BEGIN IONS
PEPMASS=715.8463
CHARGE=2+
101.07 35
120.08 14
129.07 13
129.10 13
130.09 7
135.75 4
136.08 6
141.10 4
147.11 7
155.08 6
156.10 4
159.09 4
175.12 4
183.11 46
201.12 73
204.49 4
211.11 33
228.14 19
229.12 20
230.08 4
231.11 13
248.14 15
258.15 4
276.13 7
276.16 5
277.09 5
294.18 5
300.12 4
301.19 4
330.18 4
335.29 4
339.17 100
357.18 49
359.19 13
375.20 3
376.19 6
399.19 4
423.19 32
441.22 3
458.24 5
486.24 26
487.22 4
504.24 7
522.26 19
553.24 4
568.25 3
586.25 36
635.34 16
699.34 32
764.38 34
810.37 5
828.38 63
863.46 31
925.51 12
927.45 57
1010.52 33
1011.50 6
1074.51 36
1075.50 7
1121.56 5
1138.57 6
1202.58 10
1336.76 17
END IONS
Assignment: EVQFVELYM[Oxidation]EK
Estimated confidence: secure
Calculated mass: 1429.6799 Da
Precursor error: -1.3 ppm
Explained intensity: 80%
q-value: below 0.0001
Protein match: Pyruvate decarboxylase (BJF96_g10023, A0A2J8D0J1)
Residues: 542-552
Order not fixed by the main ion series: E1-V2
Fragment annotation:
101.07,immonium Q
120.08,immonium F
129.10,y1-H2O
130.09,y1-NH3
136.08,immonium Y
147.11,y1
201.12,a2
211.11,b2-H2O
228.14,internal VQ
229.12,b2
258.15,y2-H2O
276.16,y2
277.09,internal M[Oxidation]E
339.17,b3-H2O
357.18,b3
359.19,y3-CH4SO
375.20,internal VQF
376.19,internal FVE
423.19,y3
486.24,b4-H2O
487.22,b4-NH3
504.24,b4
522.26,y4-CH4SO
553.24,internal ELYM[Oxidation]
568.25,y4-H2O
586.25,y4
635.34,y5-CH4SO
699.34,y5
764.38,y6-CH4SO
810.37,y6-H2O
828.38,y6
863.46,y7-CH4SO
927.45,y7
1010.52,y8-CH4SO
1074.51,y8
1202.58,y9

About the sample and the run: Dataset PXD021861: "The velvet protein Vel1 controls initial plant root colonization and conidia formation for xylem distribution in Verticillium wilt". Source organism: Verticillium dahliae JR2. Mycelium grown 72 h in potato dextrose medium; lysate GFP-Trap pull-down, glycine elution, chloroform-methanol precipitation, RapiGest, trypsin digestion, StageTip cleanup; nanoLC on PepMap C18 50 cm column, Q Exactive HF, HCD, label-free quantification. Sample details: strain: JR2; material: mycelium; medium: potato dextrose medium; time: 72 h growth; extract: GFP-Trap affinity pull-down. The sample was digested using trypsin. The instrument in this experiment was Q Exactive HF. Note that fragments of known charge are reported as if singly charged.